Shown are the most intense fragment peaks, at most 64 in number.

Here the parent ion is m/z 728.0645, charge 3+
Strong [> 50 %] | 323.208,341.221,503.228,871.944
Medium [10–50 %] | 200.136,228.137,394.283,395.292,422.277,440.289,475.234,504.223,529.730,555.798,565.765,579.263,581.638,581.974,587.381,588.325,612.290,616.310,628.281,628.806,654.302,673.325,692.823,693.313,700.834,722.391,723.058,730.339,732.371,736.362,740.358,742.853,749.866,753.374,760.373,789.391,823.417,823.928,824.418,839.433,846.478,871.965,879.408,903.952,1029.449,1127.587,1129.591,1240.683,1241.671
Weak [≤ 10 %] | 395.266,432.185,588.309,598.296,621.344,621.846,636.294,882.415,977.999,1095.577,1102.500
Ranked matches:
1. QVLVPGGAGYIGSHC(+57.02)VVELVK 90%
Modified residues: carbamidomethylation on C15 | Formula: C98H160N26O28S | Theoretical neutral mass: 2181.1616 Da | Residues whose order the peaks leave open: Q1-V2, G6-Y10, G12-H14, C15-V16, V17-K21
Annotated peaks:
* 871.944 = y17++
* 341.221 = b3
* 323.208 = b3-H2O
* 503.228 = internal PGGAGY
* 228.137 = b2
* 1127.587 = y10
* 740.358 = b15-NH3++
* 722.391 = prec-NH3+++
* 422.277 = b4-H2O
* 846.478 = y7
* 839.433 = b17-NH3++
* 200.136 = a2
* 903.952 = b18-NH3++
* 440.289 = b4
* 823.417 = y16++
* 587.381 = y5
* 789.391 = b16-H2O++
* 1240.683 = y11
* 1095.577 = b12-NH3

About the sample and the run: The analysed material came from Adineta vaga. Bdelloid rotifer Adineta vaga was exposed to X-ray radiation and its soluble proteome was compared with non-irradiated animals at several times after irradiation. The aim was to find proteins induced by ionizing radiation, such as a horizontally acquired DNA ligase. Recorded for this sample: material: whole animal soluble protein extract. Proteins were digested with trypsin. MS instrument: timsTOF Pro.